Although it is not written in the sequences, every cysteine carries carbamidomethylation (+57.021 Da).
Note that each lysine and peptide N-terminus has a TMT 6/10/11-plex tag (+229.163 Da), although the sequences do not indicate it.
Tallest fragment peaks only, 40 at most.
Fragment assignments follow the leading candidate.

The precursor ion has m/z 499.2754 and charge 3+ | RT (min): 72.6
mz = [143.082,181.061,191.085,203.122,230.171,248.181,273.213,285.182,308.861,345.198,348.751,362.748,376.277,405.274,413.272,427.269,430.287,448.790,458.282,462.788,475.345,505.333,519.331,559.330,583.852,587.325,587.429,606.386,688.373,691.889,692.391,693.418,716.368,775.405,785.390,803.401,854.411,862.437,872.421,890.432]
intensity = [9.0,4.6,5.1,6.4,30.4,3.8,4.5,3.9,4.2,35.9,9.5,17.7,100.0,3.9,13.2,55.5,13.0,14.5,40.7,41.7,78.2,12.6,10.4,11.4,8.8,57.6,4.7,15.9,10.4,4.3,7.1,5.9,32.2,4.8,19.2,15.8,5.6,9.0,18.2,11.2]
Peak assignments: 376.28 -> y1, 475.35 -> y2, 606.39 -> y3, 693.42 -> y4, 345.20 -> b1, 458.28 -> b2, 587.33 -> b3, 716.37 -> b4, 803.40 -> b5, 890.43 -> b6, 785.39 -> b5-H2O, 872.42 -> b6-H2O, 430.29 -> a2, 559.33 -> a3, 688.37 -> a4, 775.41 -> a5, 862.44 -> a6, 230.17 -> tag ion
Peptide: DIEESSMVK
Match confidence: confident, 99%
Formula: C58[13C]8H112N12[15N]2O22S | Explained intensity: 67% | Observed mass: 1494.804 Da | Order taken from the database: none

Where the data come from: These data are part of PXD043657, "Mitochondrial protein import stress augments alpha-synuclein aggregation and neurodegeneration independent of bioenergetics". The sample was prepared from Mus musculus. Proteolysis was carried out with trypsin. For these measurements the instrument was Orbitrap Fusion Lumos.